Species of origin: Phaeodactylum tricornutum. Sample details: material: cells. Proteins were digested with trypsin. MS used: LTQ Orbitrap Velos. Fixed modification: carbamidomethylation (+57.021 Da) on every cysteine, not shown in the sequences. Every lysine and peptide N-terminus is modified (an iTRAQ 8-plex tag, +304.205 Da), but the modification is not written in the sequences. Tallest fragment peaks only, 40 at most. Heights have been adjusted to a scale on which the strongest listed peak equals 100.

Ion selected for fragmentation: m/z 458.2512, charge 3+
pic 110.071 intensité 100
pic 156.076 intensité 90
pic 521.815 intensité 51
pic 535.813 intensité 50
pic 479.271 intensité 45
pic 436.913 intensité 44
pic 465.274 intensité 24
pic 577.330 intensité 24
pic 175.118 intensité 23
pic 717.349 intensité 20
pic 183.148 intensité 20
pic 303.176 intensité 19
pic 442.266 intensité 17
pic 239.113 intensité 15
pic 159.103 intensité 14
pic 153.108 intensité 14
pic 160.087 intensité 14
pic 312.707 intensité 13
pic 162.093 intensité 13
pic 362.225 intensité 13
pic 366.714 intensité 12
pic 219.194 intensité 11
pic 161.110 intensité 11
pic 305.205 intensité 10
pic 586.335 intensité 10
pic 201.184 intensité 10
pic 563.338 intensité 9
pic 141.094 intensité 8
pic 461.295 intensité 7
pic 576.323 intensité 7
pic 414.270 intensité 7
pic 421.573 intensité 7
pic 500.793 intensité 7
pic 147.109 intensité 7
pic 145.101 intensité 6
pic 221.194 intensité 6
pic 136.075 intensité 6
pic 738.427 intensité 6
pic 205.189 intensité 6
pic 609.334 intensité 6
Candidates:
1. GVDRPGALM(+15.99)H 98%
Chemical formula: C51[13C]7H97N18[15N]O17S; Calculated monoisotopic mass: 1371.7236 Da; Precursor error: +6.0 ppm; Bond coverage: 7 of 9; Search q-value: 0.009; Protein match: 60S ribosomal protein L3 (PHATR_13361, B5Y405); Residues: 58-67
Fragment assignments: H immonium 110.071 | y1 156.076 | y2-CH4SO 239.113 | b1 362.225 | b4++ 366.714 | precursor-CH4SO+++ 436.913 | b2 461.295 | b7++ 479.271 | b8++ 535.813 | b3 576.323 | b9++ 609.334